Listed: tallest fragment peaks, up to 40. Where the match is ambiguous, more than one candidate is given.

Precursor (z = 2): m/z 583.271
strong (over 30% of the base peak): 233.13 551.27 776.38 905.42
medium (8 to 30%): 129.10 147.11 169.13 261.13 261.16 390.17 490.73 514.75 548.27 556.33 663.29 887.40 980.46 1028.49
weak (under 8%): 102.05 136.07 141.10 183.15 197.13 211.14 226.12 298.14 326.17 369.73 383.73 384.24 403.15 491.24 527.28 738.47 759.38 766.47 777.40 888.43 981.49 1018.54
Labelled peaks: 147.11 is y1+ +K | 261.16 is y2+ +N | 491.24 is y4+ +TE | 548.27 is y5+ +G | 663.29 is y6+ +D | 776.38 is y7+ +L | 905.42 is y8+ +E | 261.13 is b2+ +M[Oxidation]I | 390.17 is b3+ +E | 129.10 is y1-H2O+ | 887.40 is y8-H2O+ | 197.13 is b2-CH4SO+ | 326.17 is b3-CH4SO+ | 233.13 is a2+ | 551.27 is parent-CH4SO++ | 403.15 is int DGTE | 102.05 is imm(E)
Proposed peptides:
  M[Oxidation]IELDGTENK: weak
  M[Oxidation]LELDGTENK: weak
Mass alone cannot separate the I and L versions.
Neutral mass: 1164.527 Da

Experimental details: Taxonomy: Homo sapiens. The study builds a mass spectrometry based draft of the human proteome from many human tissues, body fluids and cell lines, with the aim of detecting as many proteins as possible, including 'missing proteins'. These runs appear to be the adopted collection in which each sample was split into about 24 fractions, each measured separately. Fragmentation by HCD.